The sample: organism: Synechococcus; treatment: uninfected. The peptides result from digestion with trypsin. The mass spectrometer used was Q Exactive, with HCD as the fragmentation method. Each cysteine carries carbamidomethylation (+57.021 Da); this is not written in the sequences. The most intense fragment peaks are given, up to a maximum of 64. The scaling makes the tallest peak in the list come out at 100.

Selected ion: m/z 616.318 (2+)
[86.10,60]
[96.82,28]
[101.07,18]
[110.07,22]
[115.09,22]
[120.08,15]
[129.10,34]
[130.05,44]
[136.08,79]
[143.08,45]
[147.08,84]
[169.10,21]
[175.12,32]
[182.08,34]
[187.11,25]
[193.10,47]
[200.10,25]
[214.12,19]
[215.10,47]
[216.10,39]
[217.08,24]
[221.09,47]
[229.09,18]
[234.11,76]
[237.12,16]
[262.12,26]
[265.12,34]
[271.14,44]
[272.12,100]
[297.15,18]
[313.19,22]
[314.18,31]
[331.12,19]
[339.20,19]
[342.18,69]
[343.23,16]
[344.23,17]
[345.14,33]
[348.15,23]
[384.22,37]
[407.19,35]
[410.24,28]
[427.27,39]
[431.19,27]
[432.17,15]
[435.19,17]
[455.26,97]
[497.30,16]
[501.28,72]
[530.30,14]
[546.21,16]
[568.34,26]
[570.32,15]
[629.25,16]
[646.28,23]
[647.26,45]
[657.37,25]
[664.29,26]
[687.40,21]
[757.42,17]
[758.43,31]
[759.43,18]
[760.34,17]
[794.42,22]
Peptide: AAAGALITNTNSQ (prob. 0.99)
Mods: none | Calculated mass: 1230.6204 Da | Backbone bonds with an ion: 9 of 12 | Termini: one end was not made by the enzyme | Order not fixed by the main ion series: T8-T10
What each peak is: 86.10 Imm-L/I, 101.07 Imm-Q, 115.09 a2, 130.05 y1-NH3, 143.08 b2, 147.08 y1, 200.10 internal-AAG, 214.12 b3, 216.10 y2-H2O, 217.08 y2-NH3, 234.11 y2, 271.14 b4, 313.19 internal-AGAL, 314.18 a5, 331.12 y3-NH3, 342.18 b5, 348.15 y3, 427.27 a6, 431.19 y4-H2O, 432.17 y4-NH3, 455.26 b6, 546.21 y5-NH3, 568.34 b7, 646.28 y6-H2O, 647.26 y6-NH3, 664.29 y6, 760.34 y7-NH3